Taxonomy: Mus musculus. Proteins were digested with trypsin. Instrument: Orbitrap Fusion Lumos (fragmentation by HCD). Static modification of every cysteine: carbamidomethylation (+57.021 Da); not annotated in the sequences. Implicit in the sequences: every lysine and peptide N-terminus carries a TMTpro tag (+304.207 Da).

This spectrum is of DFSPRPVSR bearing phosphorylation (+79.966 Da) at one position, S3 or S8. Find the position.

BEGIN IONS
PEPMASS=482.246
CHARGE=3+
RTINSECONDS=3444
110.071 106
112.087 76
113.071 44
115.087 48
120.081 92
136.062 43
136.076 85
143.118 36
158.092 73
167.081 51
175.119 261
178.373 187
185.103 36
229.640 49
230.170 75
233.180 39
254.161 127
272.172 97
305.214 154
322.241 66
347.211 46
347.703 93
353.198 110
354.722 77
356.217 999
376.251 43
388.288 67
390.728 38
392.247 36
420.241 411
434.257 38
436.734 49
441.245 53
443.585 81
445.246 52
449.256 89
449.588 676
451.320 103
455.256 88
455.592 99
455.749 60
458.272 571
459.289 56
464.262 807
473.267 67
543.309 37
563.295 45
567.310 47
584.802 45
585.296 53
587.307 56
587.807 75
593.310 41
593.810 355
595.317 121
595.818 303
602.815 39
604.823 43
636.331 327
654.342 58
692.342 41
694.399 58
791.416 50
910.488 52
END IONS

y4++ at 229.640, y6++ at 356.217 and y4+ at 458.272 can be explained by S3 but not by S8. The modification resides on S3; written in full, DFS(+79.97)PRPVSR.

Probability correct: 99%
Ions assigned: 175.119 = y1+, 458.272 = y4+, 229.640 = y4++, 356.217 = y6++, 420.241 = b1+, 567.310 = b2+, 158.092 = y1-NH3+, 441.245 = y4-NH3+, 694.399 = y6-NH3+, 347.211 = y6-H2O++, 347.703 = y6-NH3++, 390.728 = y7-H3PO4++, 464.262 = y8-H3PO4++, 636.331 = b3-H3PO4+, 445.246 = b5-H3PO4++, 543.309 = b7-H3PO4++, 392.247 = a1+, 449.588 = precursor-H3PO4+++, 254.161 = int(PR), 112.087 = imm. R-NH3, 120.081 = imm. F, 305.214 = whole tag